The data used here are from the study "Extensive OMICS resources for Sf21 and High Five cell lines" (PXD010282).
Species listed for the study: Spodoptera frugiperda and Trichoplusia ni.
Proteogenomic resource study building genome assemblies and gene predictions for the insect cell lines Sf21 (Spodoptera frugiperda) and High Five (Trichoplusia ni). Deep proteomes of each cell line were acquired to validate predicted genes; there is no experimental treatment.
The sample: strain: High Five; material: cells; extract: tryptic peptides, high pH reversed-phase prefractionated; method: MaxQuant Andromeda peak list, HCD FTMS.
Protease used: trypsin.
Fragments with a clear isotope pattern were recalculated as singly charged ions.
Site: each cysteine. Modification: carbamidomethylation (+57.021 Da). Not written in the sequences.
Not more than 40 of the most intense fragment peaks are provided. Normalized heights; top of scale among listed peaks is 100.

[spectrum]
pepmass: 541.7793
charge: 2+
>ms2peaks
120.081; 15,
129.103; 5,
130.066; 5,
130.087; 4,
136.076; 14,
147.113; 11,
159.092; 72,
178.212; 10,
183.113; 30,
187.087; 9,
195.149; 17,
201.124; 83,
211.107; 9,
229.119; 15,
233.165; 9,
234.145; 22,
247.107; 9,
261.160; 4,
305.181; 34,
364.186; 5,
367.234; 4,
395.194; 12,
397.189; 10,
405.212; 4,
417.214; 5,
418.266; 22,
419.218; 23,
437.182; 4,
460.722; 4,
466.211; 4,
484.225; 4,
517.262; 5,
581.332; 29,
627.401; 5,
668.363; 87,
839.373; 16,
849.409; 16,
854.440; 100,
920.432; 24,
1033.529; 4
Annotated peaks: 147.113 = y1 | 234.145 = y2 | 305.181 = y3 | 418.266 = y4 | 581.332 = y5 | 668.363 = y6 | 854.440 = y7 | 229.119 = b2 | 849.409 = b7 | 129.103 = y1-H2O | 130.087 = y1-NH3 | 211.107 = b2-H2O | 397.189 = b3-H2O | 484.225 = b4-H2O | 201.124 = a2 | 364.186 = int. SYI | 437.182 = int. WSY | 136.076 = imm. Y | 159.092 = imm. W
Peptide call: EVWSYIASK
Est. probability: 99%
PTMs: none | Formula: C51H75N11O15 | Monoisotopic mass: 1081.5444 Da | Mass error: -0.3 ppm | Backbone bonds with an ion: 7 of 8 | From protein: U3 small nucleolar RNA-associated protein 6 homolog (LOC113497239, A0A7E5VWM0) | Location: 256-264 | Species: Trichoplusia ni | Order not fixed by the main ion series: E1-V2